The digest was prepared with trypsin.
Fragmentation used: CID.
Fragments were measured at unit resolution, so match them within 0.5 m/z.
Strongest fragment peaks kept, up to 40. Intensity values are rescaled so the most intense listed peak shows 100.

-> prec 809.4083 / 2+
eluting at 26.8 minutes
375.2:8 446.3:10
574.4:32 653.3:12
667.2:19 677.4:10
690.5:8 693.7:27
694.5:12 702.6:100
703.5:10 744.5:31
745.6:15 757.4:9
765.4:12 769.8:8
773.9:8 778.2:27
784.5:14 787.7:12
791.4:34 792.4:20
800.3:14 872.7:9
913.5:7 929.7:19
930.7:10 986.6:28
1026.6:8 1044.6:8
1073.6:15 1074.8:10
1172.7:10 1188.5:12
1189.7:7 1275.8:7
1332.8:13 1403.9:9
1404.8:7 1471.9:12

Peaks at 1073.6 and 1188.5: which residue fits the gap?
The gap equals 114.9 and corresponds to aspartate (D), which has a residue mass of 115.0.

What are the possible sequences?
TIAGSDSGGGAGIQADIK
Confidence in the match: confident

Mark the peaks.
y3 at 375.2 | y4 at 446.3 | y5 at 574.4 | y15++ at 667.2 | y16++ at 702.6 | y7 at 744.5 | y7 13C at 745.6 | precursor-H2O++ at 800.3 | y9 at 872.7 | b12-H2O at 913.5 | y10 at 929.7 | y10 13C at 930.7 | y11 at 986.6 | b13-H2O at 1026.6 | b13 at 1044.6 | y12 at 1073.6 | y12 13C at 1074.8 | b14 at 1172.7 | y13 at 1188.5 | y13 13C at 1189.7 | y14 at 1275.8 | y15 at 1332.8 | y16 at 1403.9 | y16 13C at 1404.8 | b17 at 1471.9